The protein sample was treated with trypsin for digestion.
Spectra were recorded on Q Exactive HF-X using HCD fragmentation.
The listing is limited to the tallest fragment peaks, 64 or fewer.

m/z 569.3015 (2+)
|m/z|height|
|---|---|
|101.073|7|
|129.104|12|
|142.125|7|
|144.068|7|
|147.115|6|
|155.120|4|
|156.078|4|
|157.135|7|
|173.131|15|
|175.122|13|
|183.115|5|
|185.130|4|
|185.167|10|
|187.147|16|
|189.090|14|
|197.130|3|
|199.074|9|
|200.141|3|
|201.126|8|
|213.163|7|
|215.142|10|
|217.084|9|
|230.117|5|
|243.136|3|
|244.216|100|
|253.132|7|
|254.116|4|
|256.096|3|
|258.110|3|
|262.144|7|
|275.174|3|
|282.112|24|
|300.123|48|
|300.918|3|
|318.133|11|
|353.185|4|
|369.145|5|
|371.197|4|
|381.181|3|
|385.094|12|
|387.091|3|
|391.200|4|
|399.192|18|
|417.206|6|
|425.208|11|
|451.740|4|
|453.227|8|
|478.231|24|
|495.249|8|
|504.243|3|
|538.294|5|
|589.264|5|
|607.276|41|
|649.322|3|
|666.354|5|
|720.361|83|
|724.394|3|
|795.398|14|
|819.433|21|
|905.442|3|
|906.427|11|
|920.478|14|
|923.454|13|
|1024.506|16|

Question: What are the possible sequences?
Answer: ITQEQLYDK, 99%

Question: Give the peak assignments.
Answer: 1024.506 [y8]; 187.147 [a2]; 795.398 [y6]; 923.454 [y7]; 129.104 [y1-H2O]; 425.208 [y3]; 906.427 [y7-NH3]; 215.142 [b2]; 453.227 [y7-H2O^2]; 101.073 [Q immonium]; 262.144 [y2]; 147.115 [y1]; 666.354 [y5]; 538.294 [y4]; 197.130 [b2-H2O]; 504.243 [y8-NH3^2]; 649.322 [y5-NH3]; 905.442 [y7-H2O]
Probably co-isolated: DTTVLESTDR [z=2] - 175.122 [y1]; 217.084 [b2]; 318.133 [b3]; 391.200 [y3]; 417.206 [b4]; 478.231 [y4]; 607.276 [y5]; 720.361 [y6]; 819.433 [y7]; 920.478 [y8]